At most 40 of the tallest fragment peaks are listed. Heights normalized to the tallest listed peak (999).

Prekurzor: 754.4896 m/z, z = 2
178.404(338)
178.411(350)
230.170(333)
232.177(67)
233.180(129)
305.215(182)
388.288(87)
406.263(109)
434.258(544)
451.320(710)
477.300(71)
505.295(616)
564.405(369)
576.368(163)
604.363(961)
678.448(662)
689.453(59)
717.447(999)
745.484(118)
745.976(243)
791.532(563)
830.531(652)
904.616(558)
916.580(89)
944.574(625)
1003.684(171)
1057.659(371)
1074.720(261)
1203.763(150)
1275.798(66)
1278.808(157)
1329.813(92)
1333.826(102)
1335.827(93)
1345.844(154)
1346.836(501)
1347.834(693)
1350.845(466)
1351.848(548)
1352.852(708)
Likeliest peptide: [TMTpro]-EAVLLNLK[TMTpro] (almost certain)
Mods: a TMTpro tag on the N-terminus and a TMTpro tag on K8
Mass error: +1.1 ppm
Backbone bonds with an ion: 7 of 7
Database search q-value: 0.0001
Source protein: Large ribosomal subunit protein mL44 (MRPL44, Q9H9J2)
Organism: Homo sapiens
Residues whose order the peaks leave open: none
Assignments: tag ion (305.215), a1 (406.263), b1 (434.258), y1 (451.320), a2 (477.300), b2 (505.295), y2 (564.405), a3 (576.368), b3 (604.363), y3 (678.448), a4 (689.453), b4 (717.447), precursor-H2O^2 (745.484), precursor-NH3^2 (745.976), y4 (791.532), b5 (830.531), y5 (904.616), a6 (916.580), b6 (944.574), y6 (1003.684), b7 (1057.659), y7 (1074.720)

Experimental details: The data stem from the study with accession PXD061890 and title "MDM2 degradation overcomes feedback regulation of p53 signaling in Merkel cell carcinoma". The sample was sourced from Homo sapiens. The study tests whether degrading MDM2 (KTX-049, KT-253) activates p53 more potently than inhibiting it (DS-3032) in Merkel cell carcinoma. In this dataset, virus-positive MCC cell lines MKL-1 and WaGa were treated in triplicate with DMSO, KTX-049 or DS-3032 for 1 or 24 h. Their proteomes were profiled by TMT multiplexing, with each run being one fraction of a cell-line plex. The protease here was trypsin. How were the spectra acquired? On Orbitrap Fusion Lumos, using HCD.